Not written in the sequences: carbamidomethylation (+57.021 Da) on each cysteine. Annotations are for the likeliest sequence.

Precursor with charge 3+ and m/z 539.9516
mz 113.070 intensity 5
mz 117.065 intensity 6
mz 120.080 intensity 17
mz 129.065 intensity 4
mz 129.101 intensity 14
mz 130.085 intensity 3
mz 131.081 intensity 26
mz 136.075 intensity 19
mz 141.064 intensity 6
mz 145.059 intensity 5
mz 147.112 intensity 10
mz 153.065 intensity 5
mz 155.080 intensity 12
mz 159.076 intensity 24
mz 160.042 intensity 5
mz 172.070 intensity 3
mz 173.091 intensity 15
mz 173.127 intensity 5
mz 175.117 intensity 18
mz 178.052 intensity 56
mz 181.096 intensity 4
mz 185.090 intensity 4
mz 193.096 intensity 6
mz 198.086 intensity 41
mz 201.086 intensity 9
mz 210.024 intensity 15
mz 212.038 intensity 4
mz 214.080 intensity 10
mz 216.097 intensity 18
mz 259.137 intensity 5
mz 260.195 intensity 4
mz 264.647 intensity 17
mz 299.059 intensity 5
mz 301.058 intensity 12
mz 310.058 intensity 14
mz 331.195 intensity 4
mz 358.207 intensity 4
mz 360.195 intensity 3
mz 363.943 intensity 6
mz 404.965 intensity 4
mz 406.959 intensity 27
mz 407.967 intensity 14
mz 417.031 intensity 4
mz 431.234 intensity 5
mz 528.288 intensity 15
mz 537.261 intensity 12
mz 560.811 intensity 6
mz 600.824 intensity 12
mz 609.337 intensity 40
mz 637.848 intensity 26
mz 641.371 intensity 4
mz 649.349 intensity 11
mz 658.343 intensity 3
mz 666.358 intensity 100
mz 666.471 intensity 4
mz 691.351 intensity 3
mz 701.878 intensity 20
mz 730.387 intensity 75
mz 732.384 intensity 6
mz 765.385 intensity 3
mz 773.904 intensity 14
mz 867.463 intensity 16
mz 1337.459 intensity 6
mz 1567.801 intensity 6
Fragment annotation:
ion	m/z
y1 +R	175.12
y4 +GGA	360.20
y5 +A	431.23
y6 +P	528.29
y6^2	264.65
y7 +L	641.37
y9 +PE	867.46
y11^2 +PR	560.81
y12^2 +P	609.34
y13^2 +G	637.85
y14^2 +G	666.36
y15^2 +A	701.88
y16^2 +G	730.39
y17^2 +S	773.90
b2 +AS	159.08
b3 +G	216.10
b15^2	658.34
y12-NH3^2	600.82
y17-NH3^2	765.39
b2-H2O	141.06
b3-H2O	198.09
a2	131.08
SG-CO internal	117.07
GA internal	129.07
SG internal	145.06
GP internal	155.08
Matches:
  ASGAGGPPRPELPAGGAR, 99%
PTMs: none
Calculated mass: 1616.8383 Da
Mass error: -3.3 ppm
Matched intensity: 59%
Bond coverage: 14 of 17
Stretches of unproven order: P8-R9, P10-E11, G16-A17

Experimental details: Sample details: organism: Rattus norvegicus. The protease used was trypsin. These are HCD spectra acquired on Q Exactive.